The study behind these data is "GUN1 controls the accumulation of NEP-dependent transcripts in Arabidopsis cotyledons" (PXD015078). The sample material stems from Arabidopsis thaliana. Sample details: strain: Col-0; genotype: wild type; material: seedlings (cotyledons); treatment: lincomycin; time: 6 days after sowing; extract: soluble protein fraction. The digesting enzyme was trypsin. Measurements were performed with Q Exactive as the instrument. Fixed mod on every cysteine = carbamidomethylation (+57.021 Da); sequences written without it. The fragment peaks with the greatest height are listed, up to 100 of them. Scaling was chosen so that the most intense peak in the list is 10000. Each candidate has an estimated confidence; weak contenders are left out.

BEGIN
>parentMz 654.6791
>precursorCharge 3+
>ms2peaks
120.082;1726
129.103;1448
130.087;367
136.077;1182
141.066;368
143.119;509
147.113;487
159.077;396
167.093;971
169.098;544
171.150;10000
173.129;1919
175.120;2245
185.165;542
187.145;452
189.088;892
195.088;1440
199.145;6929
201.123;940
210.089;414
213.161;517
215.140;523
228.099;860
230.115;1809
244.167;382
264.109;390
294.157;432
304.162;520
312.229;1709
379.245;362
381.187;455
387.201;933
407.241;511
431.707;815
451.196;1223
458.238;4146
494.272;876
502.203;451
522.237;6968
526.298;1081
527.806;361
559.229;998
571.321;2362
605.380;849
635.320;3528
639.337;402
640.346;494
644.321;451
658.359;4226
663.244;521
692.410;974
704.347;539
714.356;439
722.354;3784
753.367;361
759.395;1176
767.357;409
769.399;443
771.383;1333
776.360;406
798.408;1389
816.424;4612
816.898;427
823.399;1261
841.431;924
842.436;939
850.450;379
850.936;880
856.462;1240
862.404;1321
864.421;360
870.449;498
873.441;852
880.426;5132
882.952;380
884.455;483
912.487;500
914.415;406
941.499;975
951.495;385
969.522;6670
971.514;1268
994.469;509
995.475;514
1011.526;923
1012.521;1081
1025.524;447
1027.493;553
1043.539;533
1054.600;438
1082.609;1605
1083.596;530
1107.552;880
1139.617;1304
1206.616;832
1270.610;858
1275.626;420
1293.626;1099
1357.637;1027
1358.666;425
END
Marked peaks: 136.077 [immonium Y] | 141.066 [int(GT-H2O)] | 159.077 [int(GT)] | 167.093 [int(GH-CO)] | 171.150 [a2] | 173.129 [int(SL-CO)] | 175.120 [y1] | 185.165 [int(VL-CO)] | 189.088 [int(TS)] | 195.088 [int(GH)] | 199.145 [b2] | 201.123 [int(SL)] | 213.161 [int(VL)] | 294.157 [int(VGH)] | 304.162 [y2] | 312.229 [b3] | 381.187 [int(VGHS)] | 387.201 [y3-CH4SO] | 407.241 [int(LVGH)] | 431.707 [y8-H2O 2+] | 451.196 [y3] | 458.238 [y4-CH4SO] | 522.237 [y4] | 571.321 [y5-CH4SO] | 605.380 [b6] | 635.320 [y5] | 692.410 [b7] | 704.347 [y6-H2O] | 722.354 [y6] | 767.357 [y15-H2O 2+] | 776.360 [y15 2+] | 816.424 [y8-CH4SO] | 816.898 [y16-H2O 2+] | 823.399 [y7] | 862.404 [y8-H2O] | 873.441 [y17-H2O 2+] | 880.426 [y8] | 912.487 [b9] | 951.495 [b10-H2O] | 969.522 [b10] | 1082.609 [b11] | 1107.552 [y11] | 1139.617 [b12] | 1206.616 [y12-CH4SO] | 1270.610 [y12] | 1357.637 [y13]
Call: VVLVGHSYGGIGTSLAM(ox)ER, near certain, 99%
Elemental formula: C85H140N24O27S; Calculated mass: 1961.0040 Da; Precursor mass error: +5.8 ppm; Backbone bonds with an ion: 16 of 18; Neutral mass: 1961.015 Da